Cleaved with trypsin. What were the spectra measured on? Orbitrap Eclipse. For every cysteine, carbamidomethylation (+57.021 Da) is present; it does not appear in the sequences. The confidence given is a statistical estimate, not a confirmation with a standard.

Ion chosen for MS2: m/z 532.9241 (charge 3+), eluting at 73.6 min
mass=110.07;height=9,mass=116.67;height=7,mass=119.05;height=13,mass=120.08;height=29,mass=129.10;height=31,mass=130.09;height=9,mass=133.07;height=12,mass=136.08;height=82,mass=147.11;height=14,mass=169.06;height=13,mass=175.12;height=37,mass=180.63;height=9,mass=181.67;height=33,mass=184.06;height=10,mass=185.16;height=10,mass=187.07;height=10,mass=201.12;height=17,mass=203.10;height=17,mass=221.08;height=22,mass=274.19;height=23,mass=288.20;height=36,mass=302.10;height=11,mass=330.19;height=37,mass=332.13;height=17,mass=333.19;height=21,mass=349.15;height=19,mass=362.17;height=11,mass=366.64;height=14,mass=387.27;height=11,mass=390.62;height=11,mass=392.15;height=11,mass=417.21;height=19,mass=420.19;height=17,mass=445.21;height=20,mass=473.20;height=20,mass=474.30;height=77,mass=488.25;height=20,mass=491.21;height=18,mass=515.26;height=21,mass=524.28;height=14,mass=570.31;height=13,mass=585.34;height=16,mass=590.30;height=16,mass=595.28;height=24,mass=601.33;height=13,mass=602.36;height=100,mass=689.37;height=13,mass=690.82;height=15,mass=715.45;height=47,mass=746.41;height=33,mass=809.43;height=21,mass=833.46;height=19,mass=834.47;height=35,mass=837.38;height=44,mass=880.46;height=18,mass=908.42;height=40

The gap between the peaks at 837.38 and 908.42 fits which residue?
For a gap of 71.04, the match is alanine (A), with residue mass 71.04.

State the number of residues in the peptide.
It has 15 residues.

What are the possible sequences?
EFDVVVAGGQESMTK
Est. probability: 99%

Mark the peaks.
mz,ion
120.08,immonium F
129.10,y1-H2O
130.09,y1-NH3
147.11,y1
362.17,y6++
392.15,b3
473.20,b4-H2O
491.21,b4
595.28,y5
837.38,y8
908.42,y9

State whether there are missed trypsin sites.
None.

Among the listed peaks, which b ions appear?
b3 and b4.

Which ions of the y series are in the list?
y1, y5, y6, y8 and y9.